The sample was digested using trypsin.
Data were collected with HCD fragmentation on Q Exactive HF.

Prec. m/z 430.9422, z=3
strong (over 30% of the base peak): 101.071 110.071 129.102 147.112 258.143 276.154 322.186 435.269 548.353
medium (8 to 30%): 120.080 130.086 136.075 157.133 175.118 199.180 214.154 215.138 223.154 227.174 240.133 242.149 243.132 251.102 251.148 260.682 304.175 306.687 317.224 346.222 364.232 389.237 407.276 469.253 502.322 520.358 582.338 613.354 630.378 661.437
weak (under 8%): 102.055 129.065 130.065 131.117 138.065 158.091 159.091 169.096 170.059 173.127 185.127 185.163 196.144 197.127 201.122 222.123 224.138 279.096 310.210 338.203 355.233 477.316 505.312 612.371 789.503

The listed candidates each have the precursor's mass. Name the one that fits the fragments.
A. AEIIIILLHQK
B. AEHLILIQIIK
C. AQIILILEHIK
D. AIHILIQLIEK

AIHILIQLIEK, option D. Matched fragment ions of the b and y series: 1 for A, 1 for B, 1 for C and 10 for D.

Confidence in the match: 99%
Peak assignments:
y1	147.112
y2	276.154
y3	389.237
y4	502.322
y5	630.378
b2	185.127
b3	322.186
b4	435.269
b5	548.353
b6	661.437
y1-H2O	129.102
y1-NH3	130.086
y2-H2O	258.143
y5-H2O	612.371
y5-NH3	613.354
y5-H2O++	306.687
b3-H2O	304.175
a2	157.133
a4	407.276
a5	520.358
internal IL-CO	199.180
internal IQ-CO	214.154
internal IE-CO	215.138
internal IH-CO	223.154
internal IL	227.174
internal IQ	242.149
internal IE	243.132
internal IH	251.148
internal LIQ	355.233
internal IHI	364.232
internal IHIL	477.316
imm. Q	101.071
imm. E	102.055
imm. H	110.071